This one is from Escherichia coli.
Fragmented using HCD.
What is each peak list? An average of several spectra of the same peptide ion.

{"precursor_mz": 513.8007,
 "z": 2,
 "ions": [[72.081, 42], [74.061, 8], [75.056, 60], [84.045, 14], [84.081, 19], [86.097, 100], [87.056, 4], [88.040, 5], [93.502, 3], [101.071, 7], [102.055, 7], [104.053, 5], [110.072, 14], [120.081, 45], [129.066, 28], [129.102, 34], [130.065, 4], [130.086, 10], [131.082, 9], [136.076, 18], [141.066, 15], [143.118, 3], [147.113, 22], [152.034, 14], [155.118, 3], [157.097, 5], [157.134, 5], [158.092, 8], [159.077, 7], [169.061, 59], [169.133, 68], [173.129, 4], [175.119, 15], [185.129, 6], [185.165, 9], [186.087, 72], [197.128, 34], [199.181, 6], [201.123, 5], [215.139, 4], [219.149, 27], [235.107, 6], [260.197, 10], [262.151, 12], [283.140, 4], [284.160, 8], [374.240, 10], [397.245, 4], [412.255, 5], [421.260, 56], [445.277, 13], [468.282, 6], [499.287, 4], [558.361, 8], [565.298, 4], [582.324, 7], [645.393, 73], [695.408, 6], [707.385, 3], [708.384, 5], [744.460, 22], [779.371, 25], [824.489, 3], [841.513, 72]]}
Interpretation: GQPVSLANLK 99%
PTMs: none | Calculated mass: 1025.5869 Da | Bond coverage: 8 of 9 | Taxon: Escherichia coli | Order not shown by the fragments: G1-Q2
Fragment ions: imm V (72.081); imm Q-NH3 (84.045); imm K-NH3 (84.081); imm L/I (86.097); imm N (87.056); imm Q (101.071); y1-H2O+ (129.102); y1-NH3+ (130.086); y1+ (147.113); int. LA-CO (157.134); a2+ (158.092); b2-NH3+ (169.061); int. PV-CO (169.133); int. SL-CO (173.129); int. LA (185.129); b2+ (186.087); int. PV (197.128); int. SL (201.123); y2+ (260.197); b3+ (283.140); int. PVS (284.160); y3+ (374.240); int. PVSL (397.245); y8-H2O++ (412.255); y8++ (421.260); y4+ (445.277); int. PVSLA (468.282); y5+ (558.361); b6-NH3+ (565.298); b6+ (582.324); y6+ (645.393); y7+ (744.460); y8-NH3+ (824.489); y8+ (841.513)